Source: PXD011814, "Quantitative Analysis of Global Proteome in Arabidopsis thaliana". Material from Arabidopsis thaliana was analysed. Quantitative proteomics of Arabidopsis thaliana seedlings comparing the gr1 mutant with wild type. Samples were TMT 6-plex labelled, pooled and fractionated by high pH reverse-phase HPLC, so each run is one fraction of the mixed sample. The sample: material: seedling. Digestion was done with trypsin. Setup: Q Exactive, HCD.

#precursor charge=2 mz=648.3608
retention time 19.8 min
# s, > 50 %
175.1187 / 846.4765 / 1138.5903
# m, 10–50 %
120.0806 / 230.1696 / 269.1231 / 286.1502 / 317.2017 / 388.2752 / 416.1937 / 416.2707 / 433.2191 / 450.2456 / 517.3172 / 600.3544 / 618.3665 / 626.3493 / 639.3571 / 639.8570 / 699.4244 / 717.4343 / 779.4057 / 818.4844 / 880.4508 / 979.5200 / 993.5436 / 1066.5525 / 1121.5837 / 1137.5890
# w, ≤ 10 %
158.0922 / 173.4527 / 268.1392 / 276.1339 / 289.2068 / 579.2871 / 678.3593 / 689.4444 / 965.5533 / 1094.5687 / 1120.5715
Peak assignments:
- y1, 175.1187
- y3, 450.2456
- y4, 579.2871
- y5, 678.3593
- y6, 779.4057
- y7, 880.4508
- y8, 979.5200
- b1, 317.2017
- b2, 416.2707
- b3, 517.3172
- b4, 618.3665
- b5, 717.4343
- b6, 846.4765
- b7, 993.5436
- y1-NH3, 158.0922
- y2-NH3, 286.1502
- y3-NH3, 433.2191
- b4-H2O, 600.3544
- b5-H2O, 699.4244
- a1, 289.2068
- a2, 388.2752
- a6, 818.4844
- a7, 965.5533
- precursor-H2O^2, 639.3571
- int FQ, 276.1339
- Imm-F, 120.0806
- intact tag, 230.1696
- precursor-H2O^2 isotope, 639.8570
First choice: (+229.16)-SVTTVEFQR
Conf.: 0.99
Modified residues: a TMT 6/10/11-plex tag on the N-terminus
Elemental formula: C54[13C]4H95N14[15N]O18
Explained intensity: 70%
Bonds covered: 8 of 8
Protein match: Light-harvesting complex-like protein OHP2, chloroplastic (OHP2, Q9FEC1)
Neutral mass: 1294.707 Da
Order not fixed by the main ion series: none